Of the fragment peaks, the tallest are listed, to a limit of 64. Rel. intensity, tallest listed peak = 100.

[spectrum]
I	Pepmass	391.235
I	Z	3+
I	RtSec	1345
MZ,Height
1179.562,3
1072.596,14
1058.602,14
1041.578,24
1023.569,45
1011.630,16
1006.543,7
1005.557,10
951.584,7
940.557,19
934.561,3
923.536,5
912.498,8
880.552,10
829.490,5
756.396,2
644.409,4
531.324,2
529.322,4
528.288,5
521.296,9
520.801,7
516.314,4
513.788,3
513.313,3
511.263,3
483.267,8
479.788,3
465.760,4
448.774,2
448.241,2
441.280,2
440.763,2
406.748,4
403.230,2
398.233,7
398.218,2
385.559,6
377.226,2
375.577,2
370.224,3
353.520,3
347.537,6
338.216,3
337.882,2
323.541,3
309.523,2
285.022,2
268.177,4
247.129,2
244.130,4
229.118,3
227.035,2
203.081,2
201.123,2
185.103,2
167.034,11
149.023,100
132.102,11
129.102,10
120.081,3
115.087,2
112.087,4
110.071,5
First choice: KRNEKRIDL, 99%
Elemental formula: C49H90N18O15; Share of listed intensity explained: 24%; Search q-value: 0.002; Source protein: Flavin-containing monooxygenase 2 (FMO2, Q99518); Species: Homo sapiens; Observed mass: 1170.683 Da; Residues the ladder does not order: K1-E4
Fragment annotation: y_1 (132.102), y_2 (247.129), y_4 (516.314), y_5 (644.409), b_4 (528.288), b_6++ (406.748), b_8++ (520.801), y_2-H2O (229.118), y_8-NH3++ (513.788), b_2-NH3 (268.177), b_4-NH3 (511.263), b_6-NH3++ (398.233), b_8-NH3 (1023.569), precursor-NH3+++ (385.559), int. KRID (513.313), imm(R-NH3) (112.087)

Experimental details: Biological source: Homo sapiens. The sample: material: lung tumor tissue; clinical group: non-small cell lung carcinoma; extract: MHC class I immunoprecipitation (W6/32), eluted peptides. The analysis was done without digesting the sample with a protease. Recorded on orbitrap.